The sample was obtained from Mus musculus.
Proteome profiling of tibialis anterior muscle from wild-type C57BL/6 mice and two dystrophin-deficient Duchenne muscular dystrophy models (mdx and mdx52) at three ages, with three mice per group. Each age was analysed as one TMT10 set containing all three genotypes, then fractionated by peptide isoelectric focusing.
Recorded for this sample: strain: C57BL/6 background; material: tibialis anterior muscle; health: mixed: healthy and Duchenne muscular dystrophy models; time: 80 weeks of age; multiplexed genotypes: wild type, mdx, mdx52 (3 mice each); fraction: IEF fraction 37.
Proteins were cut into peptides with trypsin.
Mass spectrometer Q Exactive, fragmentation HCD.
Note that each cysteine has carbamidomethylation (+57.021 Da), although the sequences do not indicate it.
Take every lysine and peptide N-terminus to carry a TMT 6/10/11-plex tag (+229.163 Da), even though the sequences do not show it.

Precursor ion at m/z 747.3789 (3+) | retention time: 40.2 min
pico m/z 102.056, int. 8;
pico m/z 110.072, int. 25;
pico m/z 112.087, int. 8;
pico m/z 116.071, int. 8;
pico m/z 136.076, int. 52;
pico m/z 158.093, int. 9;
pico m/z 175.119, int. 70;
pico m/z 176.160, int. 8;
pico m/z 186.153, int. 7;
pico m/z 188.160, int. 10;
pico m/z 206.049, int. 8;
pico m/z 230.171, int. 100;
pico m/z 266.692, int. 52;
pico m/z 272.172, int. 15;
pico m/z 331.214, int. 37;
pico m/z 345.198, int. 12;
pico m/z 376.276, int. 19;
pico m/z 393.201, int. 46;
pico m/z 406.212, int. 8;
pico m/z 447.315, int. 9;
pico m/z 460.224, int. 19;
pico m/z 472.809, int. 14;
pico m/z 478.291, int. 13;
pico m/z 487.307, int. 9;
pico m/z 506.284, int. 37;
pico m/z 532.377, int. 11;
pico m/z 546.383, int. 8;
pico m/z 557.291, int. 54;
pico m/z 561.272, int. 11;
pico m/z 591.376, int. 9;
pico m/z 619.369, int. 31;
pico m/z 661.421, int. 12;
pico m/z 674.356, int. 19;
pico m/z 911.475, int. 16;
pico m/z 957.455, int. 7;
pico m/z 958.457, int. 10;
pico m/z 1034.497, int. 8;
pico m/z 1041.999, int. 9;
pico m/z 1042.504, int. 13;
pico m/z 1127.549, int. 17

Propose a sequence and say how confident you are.
1) M[Dioxidation]LLEYTDSSYDEKR - probable

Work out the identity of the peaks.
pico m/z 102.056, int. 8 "imm E";
pico m/z 110.072, int. 25 "none";
pico m/z 112.087, int. 8 "imm R-NH3";
pico m/z 116.071, int. 8 "none";
pico m/z 136.076, int. 52 "imm Y";
pico m/z 158.093, int. 9 "y1-NH3";
pico m/z 175.119, int. 70 "y1";
pico m/z 176.160, int. 8 "none";
pico m/z 186.153, int. 7 "none";
pico m/z 188.160, int. 10 "none";
pico m/z 206.049, int. 8 "none";
pico m/z 230.171, int. 100 "whole tag";
pico m/z 266.692, int. 52 "y2 2+";
pico m/z 272.172, int. 15 "none";
pico m/z 331.214, int. 37 "y3 2+";
pico m/z 345.198, int. 12 "none";
pico m/z 376.276, int. 19 "none";
pico m/z 393.201, int. 46 "b1";
pico m/z 406.212, int. 8 "none";
pico m/z 447.315, int. 9 "none";
pico m/z 460.224, int. 19 "none";
pico m/z 472.809, int. 14 "none";
pico m/z 478.291, int. 13 "a2";
pico m/z 487.307, int. 9 "internal EK";
pico m/z 506.284, int. 37 "b2";
pico m/z 532.377, int. 11 "y2";
pico m/z 546.383, int. 8 "none";
pico m/z 557.291, int. 54 "y7 2+";
pico m/z 561.272, int. 11 "none";
pico m/z 591.376, int. 9 "a3";
pico m/z 619.369, int. 31 "b3";
pico m/z 661.421, int. 12 "y3";
pico m/z 674.356, int. 19 "none";
pico m/z 911.475, int. 16 "b5";
pico m/z 957.455, int. 7 "none";
pico m/z 958.457, int. 10 "none";
pico m/z 1034.497, int. 8 "none";
pico m/z 1041.999, int. 9 "none";
pico m/z 1042.504, int. 13 "none";
pico m/z 1127.549, int. 17 "b7"